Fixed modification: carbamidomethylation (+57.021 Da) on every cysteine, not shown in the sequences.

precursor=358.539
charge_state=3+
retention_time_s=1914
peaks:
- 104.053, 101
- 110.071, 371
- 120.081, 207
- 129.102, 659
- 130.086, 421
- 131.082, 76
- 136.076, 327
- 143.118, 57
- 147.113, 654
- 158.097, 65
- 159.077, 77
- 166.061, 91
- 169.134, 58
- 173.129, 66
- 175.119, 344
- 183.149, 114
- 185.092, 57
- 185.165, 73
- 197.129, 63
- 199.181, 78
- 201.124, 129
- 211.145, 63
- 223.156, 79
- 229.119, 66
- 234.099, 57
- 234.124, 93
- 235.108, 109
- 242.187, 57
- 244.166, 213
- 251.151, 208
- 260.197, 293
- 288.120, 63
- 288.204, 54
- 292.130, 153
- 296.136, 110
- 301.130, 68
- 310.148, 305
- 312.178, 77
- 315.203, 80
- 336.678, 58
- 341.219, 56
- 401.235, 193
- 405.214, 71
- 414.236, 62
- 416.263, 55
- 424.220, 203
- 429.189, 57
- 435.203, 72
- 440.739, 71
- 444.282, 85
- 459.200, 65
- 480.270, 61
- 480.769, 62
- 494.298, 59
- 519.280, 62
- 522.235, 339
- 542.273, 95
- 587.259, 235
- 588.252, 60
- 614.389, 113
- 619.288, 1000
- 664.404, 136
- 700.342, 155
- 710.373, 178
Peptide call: LLHSEAYLK
Assignment confidence: confident
Modifications: none | Explained intensity: 34% | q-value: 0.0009 | Order taken from the database: S4-E5, A6-Y7
Annotated peaks: 110.07 [Imm-H]; 129.10 [y1-18]; 130.09 [y1-17]; 136.08 [Imm-Y]; 147.11 [y1]; 199.18 [a2]; 242.19 [y2-18]; 260.20 [y2]; 288.12 [internal SEA]; 424.22 [y7^2+]; 494.30 [y4]; 710.37 [y6]

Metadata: Derived from Cricetulus griseus. Proteins were proteolysed with trypsin. Fragmentation was carried out by HCD, with Orbitrap Eclipse as the instrument.